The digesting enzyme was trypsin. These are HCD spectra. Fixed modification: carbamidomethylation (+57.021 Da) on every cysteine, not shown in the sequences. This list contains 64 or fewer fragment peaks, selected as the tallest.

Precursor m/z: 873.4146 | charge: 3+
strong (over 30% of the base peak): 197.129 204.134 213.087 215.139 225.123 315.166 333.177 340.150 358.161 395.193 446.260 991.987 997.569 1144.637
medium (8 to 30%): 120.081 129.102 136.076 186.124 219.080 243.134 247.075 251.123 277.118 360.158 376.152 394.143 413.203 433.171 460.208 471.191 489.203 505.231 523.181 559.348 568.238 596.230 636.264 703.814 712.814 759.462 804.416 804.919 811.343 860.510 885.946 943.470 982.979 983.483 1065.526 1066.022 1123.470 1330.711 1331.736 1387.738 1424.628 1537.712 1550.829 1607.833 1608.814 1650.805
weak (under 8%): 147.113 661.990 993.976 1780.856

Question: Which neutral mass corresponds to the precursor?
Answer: Multiplying (m/z − 1.00728) by 3 gives a neutral mass of 2617.222 Da.

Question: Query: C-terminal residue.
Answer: K = lysine.

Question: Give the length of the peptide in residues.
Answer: Its length is 22 residues.

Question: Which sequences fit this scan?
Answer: ELDMFPDYGYGWFHTSLILEGK
Posterior probability: 99%

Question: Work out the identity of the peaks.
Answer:
ion	m/z
y1	147.113
y2	204.134
y3	333.177
y4	446.260
y5	559.348
y7	759.462
y8	860.510
y9	997.569
y10	1144.637
y11	1330.711
y12	1387.738
y14	1607.833
y14^2+	804.416
y15^2+	885.946
y17^2+	991.987
y18^2+	1065.526
b2	243.134
b3	358.161
b4	489.203
b5	636.264
y1-18	129.102
y2-18	186.124
y3-18	315.166
y17-18^2+	982.979
y17-17^2+	983.483
b2-18	225.123
b3-18	340.150
b4-18	471.191
a2	215.139
int PD	213.087
int DM-28	219.080
int DM	247.075
int LDM	360.158
int PDY	376.152
int DMF	394.143
int PDYG	433.171
imm F	120.081
imm Y	136.076
y14^2+ isotope	804.919
y18^2+ isotope	1066.022

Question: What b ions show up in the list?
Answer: b2, b3, b4 and b5.

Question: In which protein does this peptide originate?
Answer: D-amino-acid oxidase (DAO, P14920), residues 121 to 142.

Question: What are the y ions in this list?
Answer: y1, y2, y3, y4, y5, y7, y8, y9, y10, y11, y12, y14, y15, y17 and y18.